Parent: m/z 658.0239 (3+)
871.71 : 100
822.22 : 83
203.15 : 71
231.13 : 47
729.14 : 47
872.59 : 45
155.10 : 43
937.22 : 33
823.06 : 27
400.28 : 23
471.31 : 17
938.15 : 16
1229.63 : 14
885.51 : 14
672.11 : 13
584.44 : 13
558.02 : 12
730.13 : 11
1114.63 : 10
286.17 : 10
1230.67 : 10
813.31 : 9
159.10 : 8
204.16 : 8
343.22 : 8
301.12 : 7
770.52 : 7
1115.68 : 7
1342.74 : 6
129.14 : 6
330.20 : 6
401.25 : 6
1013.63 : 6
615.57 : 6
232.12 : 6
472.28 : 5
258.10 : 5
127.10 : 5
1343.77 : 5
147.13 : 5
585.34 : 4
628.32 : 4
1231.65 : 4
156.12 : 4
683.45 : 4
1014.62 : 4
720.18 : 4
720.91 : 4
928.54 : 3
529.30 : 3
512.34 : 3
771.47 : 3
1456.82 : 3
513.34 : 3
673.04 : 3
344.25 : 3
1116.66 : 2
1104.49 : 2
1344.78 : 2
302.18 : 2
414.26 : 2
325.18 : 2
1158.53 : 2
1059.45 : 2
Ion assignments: y1 = 147.13, y3 = 343.22, y4 = 400.28, y5 = 471.31, y6 = 584.44, y7 = 683.45, y8 = 770.52, y9 = 885.51, y10 = 1013.63, y11 = 1114.63, y11++ = 558.02, y12 = 1229.63, y12++ = 615.57, y13 = 1342.74, y13++ = 672.11, y14 = 1456.82, y14++ = 729.14, y15++ = 822.22, y16++ = 871.71, y17++ = 937.22, b2 = 231.13, b3 = 330.20, y1-H2O = 129.14, y3-H2O = 325.18, a2 = 203.15, y15-H2O++ or y15-NH3++ = 813.31, immonium W = 159.10, y4 13C = 401.25, y5 13C = 472.28, y6 13C = 585.34, y8 13C = 771.47, y10 13C = 1014.62, y11 13C = 1115.68, y12 13C = 1230.67, y13 13C = 1343.77
Likeliest peptide: VMVWNLDTKDSVIAGPVK
Certainty: 99%
Runners-up: none found
Mods: none | Precursor mass error: -0.0 ppm | Bonds covered: 16 of 17 | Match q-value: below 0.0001 | Source protein: Coronin-2A (Coro2a, Q8C0P5) | Position in protein: 157-174 | Taxon: Mus musculus | Neutral mass: 1971.050 Da | Order taken from the database: P16-V17

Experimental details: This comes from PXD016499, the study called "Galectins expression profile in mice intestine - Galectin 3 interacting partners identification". The analysed material came from Mus musculus. Recorded for this sample: strain: C57BL/6; material: jejunum enterocytes. Protein cleavage by trypsin. Fragment ions were generated by HCD. Low-resolution MS/MS; allow 0.5 m/z on fragment masses.